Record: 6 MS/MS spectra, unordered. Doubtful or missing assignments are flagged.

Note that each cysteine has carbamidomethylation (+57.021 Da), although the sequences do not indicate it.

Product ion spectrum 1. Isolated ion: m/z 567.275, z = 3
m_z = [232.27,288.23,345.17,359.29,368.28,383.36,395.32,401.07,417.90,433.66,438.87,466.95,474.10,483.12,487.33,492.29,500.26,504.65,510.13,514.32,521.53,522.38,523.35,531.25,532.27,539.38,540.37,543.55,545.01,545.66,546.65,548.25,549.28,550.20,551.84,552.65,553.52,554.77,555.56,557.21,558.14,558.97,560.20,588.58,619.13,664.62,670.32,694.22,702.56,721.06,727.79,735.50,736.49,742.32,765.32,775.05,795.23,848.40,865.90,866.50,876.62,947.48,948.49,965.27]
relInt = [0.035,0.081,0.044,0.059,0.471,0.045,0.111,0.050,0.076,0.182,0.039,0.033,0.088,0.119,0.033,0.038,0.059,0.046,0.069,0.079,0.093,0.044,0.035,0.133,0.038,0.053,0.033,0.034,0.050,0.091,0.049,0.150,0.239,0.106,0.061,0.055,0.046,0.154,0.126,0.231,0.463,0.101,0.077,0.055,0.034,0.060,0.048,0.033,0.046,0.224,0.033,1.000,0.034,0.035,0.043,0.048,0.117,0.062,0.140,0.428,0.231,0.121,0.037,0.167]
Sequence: CVN[Deamidated]GYAEAVPGSPLHK (prob. 0.60)
Precursor neutral mass: 1698.803 Da
Peak annotations: 368.28 is y7 2+ | 433.66 is b8 2+ | 474.10 is b9-H2O 2+ | 483.12 is b9 2+ | 721.06 is y14 2+ | 735.50 is y7 | 736.49 is y7 iso1 | 795.23 is b7 | 866.50 is b8 | 965.27 is b9

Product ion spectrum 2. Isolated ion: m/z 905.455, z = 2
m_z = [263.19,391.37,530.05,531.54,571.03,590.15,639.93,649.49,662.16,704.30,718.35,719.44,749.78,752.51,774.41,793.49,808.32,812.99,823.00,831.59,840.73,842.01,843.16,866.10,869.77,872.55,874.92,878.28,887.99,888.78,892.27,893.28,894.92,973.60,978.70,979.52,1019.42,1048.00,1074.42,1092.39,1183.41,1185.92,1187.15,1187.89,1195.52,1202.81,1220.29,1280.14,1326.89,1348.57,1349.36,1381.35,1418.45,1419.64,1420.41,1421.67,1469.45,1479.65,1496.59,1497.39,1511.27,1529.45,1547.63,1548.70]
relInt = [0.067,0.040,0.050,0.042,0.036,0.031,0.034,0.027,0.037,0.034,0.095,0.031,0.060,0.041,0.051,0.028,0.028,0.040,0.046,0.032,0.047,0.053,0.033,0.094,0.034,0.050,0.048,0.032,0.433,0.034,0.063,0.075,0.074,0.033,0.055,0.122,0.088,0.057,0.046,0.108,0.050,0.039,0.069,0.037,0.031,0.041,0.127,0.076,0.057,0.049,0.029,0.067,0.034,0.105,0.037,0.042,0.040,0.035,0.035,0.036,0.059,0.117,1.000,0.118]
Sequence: SILDTSSQFLQQAQPF (prob. 0.99)
PTMs: none | Theoretical neutral mass: 1808.8945 Da | Matched intensity: 46% | Precursor neutral mass: 1808.895 Da | Order not shown by the fragments: S1-L3, D4-T5, Q8-F9, P15-F16
Peak annotations: 263.19 is y2 | 530.05 is b5 | 590.15 is y5 | 704.30 is b7 | 718.35 is y6 | 719.44 is y6 iso1 | 979.52 is b9 | 1074.42 is b10-H2O | 1092.39 is b10 | 1220.29 is b11 | 1348.57 is b12 | 1419.64 is b13 | 1479.65 is y13-NH3 | 1496.59 is y13 | 1529.45 is b14-H2O | 1547.63 is b14 | 1548.70 is b14 iso1

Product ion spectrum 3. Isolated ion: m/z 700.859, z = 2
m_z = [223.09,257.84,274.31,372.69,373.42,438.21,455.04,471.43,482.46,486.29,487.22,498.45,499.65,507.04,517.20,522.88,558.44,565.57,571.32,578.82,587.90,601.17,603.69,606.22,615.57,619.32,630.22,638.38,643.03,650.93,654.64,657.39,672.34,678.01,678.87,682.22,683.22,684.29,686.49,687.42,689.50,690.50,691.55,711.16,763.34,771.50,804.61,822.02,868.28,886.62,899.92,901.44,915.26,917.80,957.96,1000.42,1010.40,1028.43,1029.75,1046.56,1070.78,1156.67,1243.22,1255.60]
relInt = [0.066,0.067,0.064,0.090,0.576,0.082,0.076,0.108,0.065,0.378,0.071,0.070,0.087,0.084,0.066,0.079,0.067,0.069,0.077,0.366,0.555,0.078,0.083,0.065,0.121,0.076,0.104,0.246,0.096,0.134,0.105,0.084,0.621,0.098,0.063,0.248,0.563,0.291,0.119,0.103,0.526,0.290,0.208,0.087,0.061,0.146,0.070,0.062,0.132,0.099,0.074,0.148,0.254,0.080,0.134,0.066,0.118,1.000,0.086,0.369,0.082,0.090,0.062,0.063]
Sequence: LLQCDVGQ[Deamidated]IPEK (prob. 0.99)
PTMs: deamidation on Q8 | Theoretical neutral mass: 1399.7017 Da | Matched intensity: 44% | Precursor neutral mass: 1399.703 Da | Order not shown by the fragments: P10-K12
Peak annotations: 373.42 is y3 | 486.29 is y4 | 498.45 is b4-NH3 | 578.82 is y10-H2O 2+ | 587.90 is y10 2+ | 615.57 is y5 | 630.22 is b5 | 672.34 is y6 | 771.50 is y7 | 886.62 is y8 | 915.26 is b8 | 1010.40 is b9-H2O | 1028.43 is b9 | 1046.56 is y9

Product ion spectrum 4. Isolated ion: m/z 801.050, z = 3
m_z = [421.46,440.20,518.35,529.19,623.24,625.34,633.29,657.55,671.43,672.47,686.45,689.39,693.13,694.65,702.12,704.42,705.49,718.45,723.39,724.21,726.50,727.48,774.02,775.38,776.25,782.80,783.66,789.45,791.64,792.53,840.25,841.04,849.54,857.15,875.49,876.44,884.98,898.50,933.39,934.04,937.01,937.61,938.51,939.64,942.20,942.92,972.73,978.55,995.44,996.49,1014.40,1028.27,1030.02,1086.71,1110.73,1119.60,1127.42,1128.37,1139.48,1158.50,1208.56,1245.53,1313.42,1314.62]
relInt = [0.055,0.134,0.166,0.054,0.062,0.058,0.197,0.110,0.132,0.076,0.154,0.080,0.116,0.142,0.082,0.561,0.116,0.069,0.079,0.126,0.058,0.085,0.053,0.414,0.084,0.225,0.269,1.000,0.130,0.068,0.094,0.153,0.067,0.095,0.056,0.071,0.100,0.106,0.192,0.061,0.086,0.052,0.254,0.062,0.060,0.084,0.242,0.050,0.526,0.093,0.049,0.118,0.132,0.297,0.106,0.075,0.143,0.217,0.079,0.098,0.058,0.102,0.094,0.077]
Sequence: QTLDACKPE[Methyl]VSYGYAADGNSIK (prob. 0.85)
PTMs: methylation on E9 | Theoretical neutral mass: 2400.1267 Da | Matched intensity: 61% | Precursor neutral mass: 2400.128 Da | Order not shown by the fragments: Q1-T2, K7-V10, G18-N19, S20-K22
Peak annotations: 440.20 is b4-H2O | 518.35 is y5 | 623.24 is y12 2+ | 633.29 is y6 | 689.39 is b6 | 704.42 is y7 | 705.49 is y7 iso1 | 723.39 is b13-H2O 2+ | 775.38 is y8 | 776.25 is y8 iso1 | 789.45 is a7 | 849.54 is b15 2+ | 857.15 is y16 2+ | 884.98 is b16 2+ | 933.39 is b17-H2O 2+ | 937.01 is y17 2+ | 938.51 is y9 | 939.64 is y9 iso1 | 942.92 is b17 2+ | 972.73 is y18 2+ | 978.55 is y10-NH3 | 995.44 is y10 | 996.49 is y10 iso1 | 1028.27 is b19 2+ | 1030.02 is y19 2+ | 1086.71 is y20 2+ | 1139.48 is b10-NH3 | 1158.50 is y11 | 1245.53 is y12

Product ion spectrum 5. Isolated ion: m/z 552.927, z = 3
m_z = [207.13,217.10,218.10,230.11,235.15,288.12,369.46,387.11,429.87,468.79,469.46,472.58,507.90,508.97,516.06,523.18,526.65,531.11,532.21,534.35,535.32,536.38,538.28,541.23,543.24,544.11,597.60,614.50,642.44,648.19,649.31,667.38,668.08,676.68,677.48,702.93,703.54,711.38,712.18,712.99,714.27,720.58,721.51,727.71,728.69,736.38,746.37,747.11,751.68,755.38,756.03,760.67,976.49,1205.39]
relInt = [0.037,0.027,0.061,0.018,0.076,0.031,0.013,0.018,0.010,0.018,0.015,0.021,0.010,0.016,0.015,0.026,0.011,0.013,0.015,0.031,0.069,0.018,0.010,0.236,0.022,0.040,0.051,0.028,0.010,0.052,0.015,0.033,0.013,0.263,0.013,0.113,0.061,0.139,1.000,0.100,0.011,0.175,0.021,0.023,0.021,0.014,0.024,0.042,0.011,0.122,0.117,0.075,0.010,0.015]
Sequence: FSAGTYEEWRPDAK (prob. 0.99)
PTMs: none | Theoretical neutral mass: 1655.7580 Da | Matched intensity: 67% | Precursor neutral mass: 1655.759 Da | Order not shown by the fragments: F1-S2, G4-T5, Y6-R10, P11-D12
Peak annotations: 207.13 is a2 | 217.10 is b2-H2O | 218.10 is y2 | 235.15 is b2 | 288.12 is b3-H2O | 597.60 is y9 2+ | 614.50 is b10 2+ | 667.38 is y11-H2O 2+ | 676.68 is y11 2+ | 702.93 is y12-H2O 2+ | 711.38 is b12-H2O 2+ | 712.18 is y12 2+ | 720.58 is b12 2+ | 746.37 is y13-H2O 2+ | 755.38 is y13 2+ or y6-NH3 | 756.03 is b13 2+

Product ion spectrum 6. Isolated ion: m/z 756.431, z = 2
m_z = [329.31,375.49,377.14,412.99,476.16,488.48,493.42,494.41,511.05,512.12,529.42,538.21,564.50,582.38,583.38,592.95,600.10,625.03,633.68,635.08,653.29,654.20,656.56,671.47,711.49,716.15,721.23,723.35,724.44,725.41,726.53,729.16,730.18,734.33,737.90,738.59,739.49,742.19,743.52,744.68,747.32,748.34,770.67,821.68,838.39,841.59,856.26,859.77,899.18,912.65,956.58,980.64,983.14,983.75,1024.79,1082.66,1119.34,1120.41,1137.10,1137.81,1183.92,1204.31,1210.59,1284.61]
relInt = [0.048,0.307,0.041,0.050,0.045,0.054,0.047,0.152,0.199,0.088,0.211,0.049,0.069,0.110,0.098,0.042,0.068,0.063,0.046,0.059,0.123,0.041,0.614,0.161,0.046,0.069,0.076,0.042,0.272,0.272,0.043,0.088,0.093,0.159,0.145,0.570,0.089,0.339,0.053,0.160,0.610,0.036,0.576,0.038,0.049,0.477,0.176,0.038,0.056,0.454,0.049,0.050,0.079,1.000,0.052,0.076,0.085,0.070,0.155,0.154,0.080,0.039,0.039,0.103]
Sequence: QVTTVAAANPAITVR (prob. 0.99)
PTMs: none | Theoretical neutral mass: 1510.8467 Da | Matched intensity: 56% | Precursor neutral mass: 1510.847 Da | Order not shown by the fragments: Q1-V2, P10-A11, T13-R15
Peak annotations: 329.31 is b3 | 375.49 is y3 | 488.48 is y4 | 529.42 is b5 | 582.38 is b6-H2O | 653.29 is b7-H2O | 654.20 is b7-H2O iso1 | 656.56 is y6 | 671.47 is b7 | 724.44 is b8-H2O | 747.32 is parent-H2O 2+ | 770.67 is y7 | 841.59 is y8 | 912.65 is y9 | 983.75 is y10 | 1024.79 is b11 | 1082.66 is y11 | 1137.81 is b12 | 1183.92 is y12 | 1284.61 is y13

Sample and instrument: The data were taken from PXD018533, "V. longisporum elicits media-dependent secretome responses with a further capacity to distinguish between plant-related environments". Sampled organism(s): Verticillium longisporum. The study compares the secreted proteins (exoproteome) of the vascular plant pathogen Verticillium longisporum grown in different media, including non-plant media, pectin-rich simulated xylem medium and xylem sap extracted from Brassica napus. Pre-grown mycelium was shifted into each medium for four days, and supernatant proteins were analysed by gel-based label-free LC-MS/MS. Sample conditions: strain: Vl43; material: culture supernatant (exoproteome); medium: simulated xylem medium; time: 4 days in test medium after 4 days pre-culture. The digest was prepared with trypsin. Spectra were recorded on LTQ Orbitrap Velos using CID fragmentation. The fragment scans are low resolution (about ±0.5 m/z).